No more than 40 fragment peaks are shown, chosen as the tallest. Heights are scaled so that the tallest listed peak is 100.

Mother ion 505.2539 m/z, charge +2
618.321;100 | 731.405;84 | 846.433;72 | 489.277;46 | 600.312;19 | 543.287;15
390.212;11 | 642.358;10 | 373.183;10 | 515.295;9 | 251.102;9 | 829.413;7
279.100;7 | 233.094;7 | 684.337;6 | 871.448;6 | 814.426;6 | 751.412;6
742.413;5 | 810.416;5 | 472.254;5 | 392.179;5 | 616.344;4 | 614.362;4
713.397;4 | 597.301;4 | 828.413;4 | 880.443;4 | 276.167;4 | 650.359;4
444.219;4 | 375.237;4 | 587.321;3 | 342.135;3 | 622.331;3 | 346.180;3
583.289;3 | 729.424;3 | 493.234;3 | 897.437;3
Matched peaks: y2 at 276.167 | y3 at 390.212 | y4 at 489.277 | y5 at 618.321 | y6 at 731.405 | y7 at 846.433 | b2 at 279.100 | b3 at 392.179 | y3-NH3 at 373.183 | y4-NH3 at 472.254 | y5-H2O at 600.312 | y6-H2O at 713.397 | y7-H2O at 828.413 | y7-NH3 at 829.413 | a2 at 251.102
Leading candidate: YDIEVNTR (0.99)
Modifications: none
Bond coverage: 6 of 7
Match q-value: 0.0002
Observed mass: 1008.493 Da
Termini: one end was not made by the enzyme

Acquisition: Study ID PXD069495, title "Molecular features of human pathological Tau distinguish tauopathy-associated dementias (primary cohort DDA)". organism=Homo sapiens. Sample details: material: cerebral cortex; clinical group: Alzheimer disease; extract: sarkosyl-insoluble fraction. Protein digestion was performed with trypsin. What were the spectra measured on? timsTOF Pro.